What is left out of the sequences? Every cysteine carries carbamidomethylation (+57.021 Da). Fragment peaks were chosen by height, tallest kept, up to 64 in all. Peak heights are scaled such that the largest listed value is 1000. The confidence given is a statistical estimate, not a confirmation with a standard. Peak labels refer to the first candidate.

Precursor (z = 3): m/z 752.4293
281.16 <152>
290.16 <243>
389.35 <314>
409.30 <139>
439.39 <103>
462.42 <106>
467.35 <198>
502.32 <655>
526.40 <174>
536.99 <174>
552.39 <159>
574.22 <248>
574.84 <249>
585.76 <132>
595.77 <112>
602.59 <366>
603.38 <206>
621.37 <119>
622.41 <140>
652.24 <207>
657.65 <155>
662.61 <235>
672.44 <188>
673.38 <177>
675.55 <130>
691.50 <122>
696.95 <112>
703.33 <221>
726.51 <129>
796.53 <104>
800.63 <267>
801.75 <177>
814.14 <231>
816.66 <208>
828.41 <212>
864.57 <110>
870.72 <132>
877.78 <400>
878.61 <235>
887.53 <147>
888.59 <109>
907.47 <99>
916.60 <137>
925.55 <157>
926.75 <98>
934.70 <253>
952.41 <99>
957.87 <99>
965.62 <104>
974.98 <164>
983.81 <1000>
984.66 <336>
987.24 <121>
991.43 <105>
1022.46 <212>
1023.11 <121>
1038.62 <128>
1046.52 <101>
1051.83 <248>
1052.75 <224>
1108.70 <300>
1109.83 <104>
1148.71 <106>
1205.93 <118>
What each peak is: y2 = 290.16, y3 = 389.35, y4 = 502.32, b11(2+) = 526.40, y11(2+) = 602.59, y6 = 672.44, b8 = 796.53, y7 = 800.63, y7 isotope = 801.75, b18(2+) = 877.78, y8 = 887.53, b20(2+) = 983.81, b12 = 1108.70, b12 isotope = 1109.83
Likeliest peptide: VISTVKAPAAIGPYSQAVLVDR 99%
Modifications: none | Formula: C102H171N27O30 | Calculated monoisotopic mass: 2254.2685 Da | Bonds covered: 9 of 21 | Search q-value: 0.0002 | Organism: Sus scrofa | Precursor neutral mass: 2254.266 Da | Residues whose order the peaks leave open: V1-P8, A9-I11, P13-Y14, A17-V18, D21-R22

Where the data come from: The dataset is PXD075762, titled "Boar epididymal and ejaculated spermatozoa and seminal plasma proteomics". Sample organism: Sus scrofa domesticus. SDS protein extraction, SDS-PAGE (4-20%) cut into 20 bands, in-gel digestion, C18 zip-tip cleanup; nanoLC (PepMap C18 50 cm, 90 min gradient) on LTQ Orbitrap Velos, positive DDA top-20 CID. Experimental condition: strain: Pietrain; material: epididymal spermatozoa; health: mature fertile; fraction: gel band 18; extract: SDS extraction, SDS-PAGE in-gel tryptic digest. The protease used was trypsin. The measurements used LTQ Orbitrap Velos as the mass spectrometer and CID for fragmentation. MS2 resolution: low (0.5 m/z tolerance).